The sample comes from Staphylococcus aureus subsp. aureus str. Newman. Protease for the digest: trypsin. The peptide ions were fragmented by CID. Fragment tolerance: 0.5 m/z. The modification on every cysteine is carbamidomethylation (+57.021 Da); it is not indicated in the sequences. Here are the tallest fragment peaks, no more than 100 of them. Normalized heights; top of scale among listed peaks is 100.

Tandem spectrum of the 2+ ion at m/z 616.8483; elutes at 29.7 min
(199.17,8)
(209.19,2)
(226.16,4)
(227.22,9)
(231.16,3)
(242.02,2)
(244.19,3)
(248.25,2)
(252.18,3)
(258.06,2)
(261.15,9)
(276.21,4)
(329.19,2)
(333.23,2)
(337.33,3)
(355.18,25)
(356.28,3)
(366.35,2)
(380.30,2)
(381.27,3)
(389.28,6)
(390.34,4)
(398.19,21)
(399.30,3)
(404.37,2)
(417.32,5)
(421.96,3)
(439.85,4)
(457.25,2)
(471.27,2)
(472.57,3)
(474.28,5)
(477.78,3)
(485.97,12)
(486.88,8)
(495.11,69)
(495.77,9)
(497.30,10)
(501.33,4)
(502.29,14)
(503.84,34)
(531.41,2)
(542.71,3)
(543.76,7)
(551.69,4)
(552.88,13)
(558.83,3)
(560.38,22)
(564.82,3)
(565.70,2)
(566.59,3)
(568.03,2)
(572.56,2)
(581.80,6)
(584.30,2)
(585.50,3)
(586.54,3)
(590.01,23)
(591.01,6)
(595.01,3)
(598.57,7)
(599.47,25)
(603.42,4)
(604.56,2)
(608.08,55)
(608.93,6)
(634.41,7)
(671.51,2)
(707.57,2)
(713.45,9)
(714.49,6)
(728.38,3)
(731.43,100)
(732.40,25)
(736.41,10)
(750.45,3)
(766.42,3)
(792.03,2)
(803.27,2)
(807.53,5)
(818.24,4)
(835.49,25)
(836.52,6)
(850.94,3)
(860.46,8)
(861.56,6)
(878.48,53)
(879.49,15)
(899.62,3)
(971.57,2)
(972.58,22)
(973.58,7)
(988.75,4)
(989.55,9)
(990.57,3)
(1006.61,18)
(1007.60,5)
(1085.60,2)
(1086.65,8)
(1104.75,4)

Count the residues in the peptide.
It contains 10 residues.

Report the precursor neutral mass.
1231.682 Da; that is (m/z − 1.00728) times 2.

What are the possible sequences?
LLQFPHVHNK, probability 99%

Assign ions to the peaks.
[(199.17, "a2"), (209.19, "b2-H2O"), (227.22, "b2"), (244.19, "y2-NH3"), (261.15, "y2"), (337.33, "b3-H2O"), (355.18, "b3"), (356.28, "b3 13C"), (398.19, "y3"), (399.30, "y3 13C"), (474.28, "a4"), (497.30, "y4"), (502.29, "b4"), (503.84, "y8^2+"), (560.38, "y9^2+"), (599.47, "b5"), (608.08, "precursor-H2O^2+"), (634.41, "y5"), (713.45, "y6-H2O"), (731.43, "y6"), (732.40, "y6 13C"), (736.41, "b6"), (807.53, "a7"), (835.49, "b7"), (836.52, "b7 13C"), (878.48, "y7"), (879.49, "y7 13C"), (972.58, "b8"), (973.58, "b8 13C"), (989.55, "y8-NH3"), (990.57, "y8-NH3 13C"), (1006.61, "y8"), (1007.60, "y8 13C"), (1086.65, "b9")]

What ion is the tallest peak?
m/z 731.43 corresponds to y6, i.e. the last 6 residues (PHVHNK), charge 1+.

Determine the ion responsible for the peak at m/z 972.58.
The peak at m/z 972.58 is the ion b8, which here means the first 8 residues (LLQFPHVH), charge 1+.

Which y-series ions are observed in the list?
y2, y3, y4, y5, y6, y7, y8 and y9.

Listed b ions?
b2, b3, b4, b5, b6, b7, b8 and b9.